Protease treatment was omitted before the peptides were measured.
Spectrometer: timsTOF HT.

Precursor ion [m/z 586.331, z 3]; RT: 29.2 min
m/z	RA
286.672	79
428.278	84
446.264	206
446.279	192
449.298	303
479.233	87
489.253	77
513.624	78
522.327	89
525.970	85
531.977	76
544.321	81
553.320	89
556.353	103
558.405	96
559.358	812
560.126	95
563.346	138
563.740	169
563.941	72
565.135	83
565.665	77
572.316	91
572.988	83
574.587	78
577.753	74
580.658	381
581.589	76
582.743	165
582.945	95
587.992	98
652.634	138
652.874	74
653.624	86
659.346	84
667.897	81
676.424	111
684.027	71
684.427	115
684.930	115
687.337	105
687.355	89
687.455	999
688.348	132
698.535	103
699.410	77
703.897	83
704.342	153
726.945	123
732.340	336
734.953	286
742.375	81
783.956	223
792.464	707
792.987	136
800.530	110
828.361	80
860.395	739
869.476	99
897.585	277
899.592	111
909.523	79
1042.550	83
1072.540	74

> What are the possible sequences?
[Acetyl]-MDTSRVQPIKLARVT
Conf.: 99%
Lower-ranked matches: none

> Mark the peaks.
y6	687.455
y5	559.358
b7	860.395
y14++	792.464
p-NH3+++	580.658
b6	732.340
y8++	449.298
y13++	734.953
y8	897.585
y14-NH3++	783.956
y4	446.279
a6	704.342
y12++	684.427
y12++ 13C	684.930
y7	800.530
b8++	479.233

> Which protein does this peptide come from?
Small ribosomal subunit protein eS28 (Rps28, P62858), residues 1 to 15.

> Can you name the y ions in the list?
y4, y5, y6, y7, y8, y12, y13 and y14.